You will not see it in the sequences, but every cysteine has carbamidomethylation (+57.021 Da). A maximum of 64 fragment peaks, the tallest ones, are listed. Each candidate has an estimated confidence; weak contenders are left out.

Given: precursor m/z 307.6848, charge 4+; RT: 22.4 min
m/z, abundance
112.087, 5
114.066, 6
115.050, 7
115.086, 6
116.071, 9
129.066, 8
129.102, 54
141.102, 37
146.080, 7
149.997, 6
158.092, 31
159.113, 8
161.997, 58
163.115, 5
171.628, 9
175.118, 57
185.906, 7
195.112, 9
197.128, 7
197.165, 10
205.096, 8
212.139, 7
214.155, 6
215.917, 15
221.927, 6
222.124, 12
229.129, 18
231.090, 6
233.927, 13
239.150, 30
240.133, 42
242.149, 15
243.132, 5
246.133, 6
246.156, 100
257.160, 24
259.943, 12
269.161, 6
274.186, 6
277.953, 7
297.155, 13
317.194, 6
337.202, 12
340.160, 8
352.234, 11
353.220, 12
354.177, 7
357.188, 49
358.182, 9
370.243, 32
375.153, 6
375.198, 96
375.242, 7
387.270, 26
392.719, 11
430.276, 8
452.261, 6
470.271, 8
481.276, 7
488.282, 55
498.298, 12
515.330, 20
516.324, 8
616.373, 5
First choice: KQIQK(gg)LEAR (tentative, 50%); or KQLQK(gg)LEAR (tentative, 50%)
The sequence fits with Ile and with Leu.
What each peak is for the leading candidate: 175.118 is y(1), 246.156 is y(2), 375.198 is y(3), 488.282 is y(4), 257.160 is b(2), 370.243 is b(3), 498.298 is b(4), 158.092 is y(1)-NH3, 229.129 is y(2)-NH3, 357.188 is y(3)-H2O, 470.271 is y(4)-H2O, 239.150 is b(2)-H2O, 240.133 is b(2)-NH3, 352.234 is b(3)-H2O, 353.220 is b(3)-NH3, 481.276 is b(4)-NH3, 214.155 is internal-QI-CO, 242.149 is internal-QI, 243.132 is internal-LE, 112.087 is imm R-NH3

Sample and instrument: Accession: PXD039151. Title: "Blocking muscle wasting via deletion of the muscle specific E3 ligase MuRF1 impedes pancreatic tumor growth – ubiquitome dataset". The sample is from Mus musculus. Peptides were produced with trypsin as the protease. Spectra were recorded on Orbitrap Fusion Lumos using HCD fragmentation.